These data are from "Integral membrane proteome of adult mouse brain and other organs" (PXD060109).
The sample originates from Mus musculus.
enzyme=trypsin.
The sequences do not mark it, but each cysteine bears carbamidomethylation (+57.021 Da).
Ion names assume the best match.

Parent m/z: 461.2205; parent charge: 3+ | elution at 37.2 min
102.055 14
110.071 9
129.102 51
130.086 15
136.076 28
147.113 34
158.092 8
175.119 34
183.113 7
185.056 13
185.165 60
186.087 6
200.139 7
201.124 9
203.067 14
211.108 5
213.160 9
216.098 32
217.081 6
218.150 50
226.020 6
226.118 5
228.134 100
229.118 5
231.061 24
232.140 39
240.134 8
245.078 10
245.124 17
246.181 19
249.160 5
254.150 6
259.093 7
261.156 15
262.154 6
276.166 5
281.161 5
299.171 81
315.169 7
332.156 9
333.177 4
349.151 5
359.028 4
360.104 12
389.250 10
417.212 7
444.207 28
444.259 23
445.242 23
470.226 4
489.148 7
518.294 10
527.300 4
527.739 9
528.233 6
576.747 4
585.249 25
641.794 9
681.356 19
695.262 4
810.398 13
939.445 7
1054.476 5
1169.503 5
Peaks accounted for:
immonium E 102.055
y1-H2O 129.102
y1-NH3 130.086
immonium Y 136.076
y1 147.113
a2 185.165
b2 213.160
y2 261.156
int. DDE 360.104
y3 389.250
y7(2+) 470.226
int. DDEE 489.148
y4 518.294
y8(2+) 527.739
y9(2+) 585.249
y10(2+) 641.794
y5 681.356
y6 810.398
y7 939.445
y8 1054.476
y9 1169.503
Peptide matches:
1. VIDDEEYEKNK 99%
Share of listed intensity explained: 35%
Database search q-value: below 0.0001
Precursor neutral mass: 1380.640 Da
Order not fixed by the main ion series: none